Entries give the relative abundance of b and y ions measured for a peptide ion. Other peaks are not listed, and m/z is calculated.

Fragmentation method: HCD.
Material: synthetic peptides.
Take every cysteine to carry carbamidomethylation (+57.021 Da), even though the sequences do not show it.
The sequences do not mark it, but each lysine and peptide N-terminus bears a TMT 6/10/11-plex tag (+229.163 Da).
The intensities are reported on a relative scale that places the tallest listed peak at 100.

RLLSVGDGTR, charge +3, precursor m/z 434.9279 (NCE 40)
175.119=49 y1
193.639=29 b1 2+
224.611=1 y4 2+
250.181=7 b2 2+
276.167=3 y2
306.723=5 b3 2+
333.188=100 y3
350.239=17 b4 2+
386.271=10 b1
399.774=5 b5 2+
428.284=12 b6 2+
448.215=8 y4
485.798=88 b7 2+
505.237=67 y5
514.309=25 b8 2+
564.832=6 b9 2+
604.305=17 y6
691.337=22 y7
699.471=5 b4
804.421=6 y8
917.505=4 y9
970.588=2 b7

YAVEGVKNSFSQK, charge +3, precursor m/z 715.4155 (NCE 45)
376.276=82 y1
393.234=82 b1
464.271=100 b2
504.334=21 y2
563.339=40 b3
591.366=36 y3
603.368=7 b7 2+
660.390=5 b8 2+
692.382=50 b4
738.435=16 y4
749.403=45 b5
777.440=3 b10 2+
825.467=18 y5
848.472=22 b6
939.510=23 y6
1296.768=5 y7

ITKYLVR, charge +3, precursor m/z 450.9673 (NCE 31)
175.119=69 y1
274.187=2 y2
343.254=11 b1
387.271=2 y3
401.284=22 b3 2+
444.302=2 b2
454.300=3 y5 2+
482.815=50 b4 2+
504.824=24 y6 2+
539.357=100 b5 2+
550.335=3 y4
588.891=68 b6 2+

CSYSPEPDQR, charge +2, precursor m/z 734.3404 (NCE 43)
175.119=16 y1
303.178=100 y2
390.201=16 b1
477.233=14 b2
515.257=15 y4
640.296=12 b3
727.328=17 b4
741.353=3 y6
828.385=2 y7
953.424=6 b6
1078.480=2 y9
1165.503=3 b8

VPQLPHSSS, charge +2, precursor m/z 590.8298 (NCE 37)
106.050=1 y1
193.082=1 y2
329.239=36 b1
417.173=7 y4
426.291=2 b2
451.276=15 b6 2+
494.793=7 b7 2+
514.226=18 y5
538.309=2 b8 2+
554.350=68 b3
627.310=2 y6
667.434=100 b4
764.487=3 b5
852.421=5 y8
901.546=1 b6